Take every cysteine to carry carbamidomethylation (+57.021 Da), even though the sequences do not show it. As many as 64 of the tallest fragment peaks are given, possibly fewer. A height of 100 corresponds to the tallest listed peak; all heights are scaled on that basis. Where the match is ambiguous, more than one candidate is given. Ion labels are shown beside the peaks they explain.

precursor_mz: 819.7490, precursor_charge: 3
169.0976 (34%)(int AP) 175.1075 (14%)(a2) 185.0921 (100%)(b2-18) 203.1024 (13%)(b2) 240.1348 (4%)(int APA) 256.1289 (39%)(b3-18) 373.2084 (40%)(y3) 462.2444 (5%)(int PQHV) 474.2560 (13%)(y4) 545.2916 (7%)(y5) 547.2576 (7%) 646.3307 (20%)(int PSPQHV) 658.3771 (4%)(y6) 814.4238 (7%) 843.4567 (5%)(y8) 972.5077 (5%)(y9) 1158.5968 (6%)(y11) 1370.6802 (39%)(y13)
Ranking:
1. TTAPAPSPQHVPDSVENAIATPEK (prob. 90%)
Modifications: none | Chemical formula: C106H169N29O38 | Precursor error: +2.8 ppm | Intensity explained: 96% | Backbone bonds with an ion: 9 of 23 | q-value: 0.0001 | Source protein: Phosphoribosylformylglycinamidine synthase subunit PurL (purL, A0AAJ5VBL7) | Order not shown by the fragments: A3-V11, P12-D13, S14-V15, N17-A18, P22-K24

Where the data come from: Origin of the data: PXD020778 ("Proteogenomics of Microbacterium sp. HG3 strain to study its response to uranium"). The origin of the sample is Microbacterium sp. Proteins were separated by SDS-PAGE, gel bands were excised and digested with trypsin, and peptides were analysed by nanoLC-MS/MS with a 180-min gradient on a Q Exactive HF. The protein sample was treated with trypsin for digestion. Run on Q Exactive HF.